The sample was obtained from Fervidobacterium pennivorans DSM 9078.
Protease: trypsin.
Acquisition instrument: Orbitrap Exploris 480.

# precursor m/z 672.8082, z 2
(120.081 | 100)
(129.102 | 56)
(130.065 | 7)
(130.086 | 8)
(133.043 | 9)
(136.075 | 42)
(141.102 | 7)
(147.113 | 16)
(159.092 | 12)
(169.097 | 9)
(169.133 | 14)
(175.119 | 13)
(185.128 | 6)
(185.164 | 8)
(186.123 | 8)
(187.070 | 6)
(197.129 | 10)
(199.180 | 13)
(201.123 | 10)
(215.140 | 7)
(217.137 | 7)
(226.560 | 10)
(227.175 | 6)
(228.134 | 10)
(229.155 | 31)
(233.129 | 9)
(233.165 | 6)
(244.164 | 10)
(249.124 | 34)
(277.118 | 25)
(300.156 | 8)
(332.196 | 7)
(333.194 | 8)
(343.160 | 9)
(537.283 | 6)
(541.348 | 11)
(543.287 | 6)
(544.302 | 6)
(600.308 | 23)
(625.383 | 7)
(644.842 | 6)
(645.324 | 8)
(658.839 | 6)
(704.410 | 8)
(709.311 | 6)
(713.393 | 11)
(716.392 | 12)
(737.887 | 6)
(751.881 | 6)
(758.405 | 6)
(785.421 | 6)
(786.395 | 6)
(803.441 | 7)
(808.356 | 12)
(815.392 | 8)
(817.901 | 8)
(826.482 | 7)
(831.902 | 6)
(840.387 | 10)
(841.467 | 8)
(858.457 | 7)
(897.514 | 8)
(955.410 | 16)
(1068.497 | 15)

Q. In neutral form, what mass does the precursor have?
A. 1343.602 Da, i.e. (m/z − 1.00728) × 2.

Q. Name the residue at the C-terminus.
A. Lysine, symbol K.

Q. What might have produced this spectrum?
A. FEIDSSEGFWK 0.99

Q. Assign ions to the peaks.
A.
mz,ion
120.081,imm F
129.102,y1-18
130.086,y1-17
147.113,y1
159.092,imm W
249.124,a2
277.118,b2
333.194,y2
537.283,y4
840.387,y7
955.410,y8
1068.497,y9

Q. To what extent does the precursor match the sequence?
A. Computed m/z 672.8090, giving -1.1 ppm error.

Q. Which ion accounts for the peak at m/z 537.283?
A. m/z 537.283 is y4: the last 4 residues (GFWK), charge 1+.

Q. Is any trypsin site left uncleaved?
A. No missed cleavages.